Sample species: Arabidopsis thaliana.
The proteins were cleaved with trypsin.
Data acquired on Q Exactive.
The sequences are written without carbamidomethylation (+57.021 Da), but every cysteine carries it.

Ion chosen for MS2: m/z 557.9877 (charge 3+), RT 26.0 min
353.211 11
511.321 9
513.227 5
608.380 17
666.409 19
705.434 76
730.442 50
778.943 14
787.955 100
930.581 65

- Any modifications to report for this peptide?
  No, none to report.

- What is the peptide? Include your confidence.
  PDGATATKPKPPPIGPK
Assignment confidence: confident, 99%
Close rivals: -

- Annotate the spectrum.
  511.32 y5 | 513.23 b6 | 608.38 y6 | 666.41 y13^2+ | 705.43 y7 | 730.44 y15^2+ | 778.94 y16-H2O^2+ | 787.96 y16^2+ | 930.58 y9

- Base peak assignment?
  Peak at m/z 787.955, assigned y16^2+: the last 16 residues (DGATATKPKPPPIGPK), charge 2+.

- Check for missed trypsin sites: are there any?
  Zero missed sites.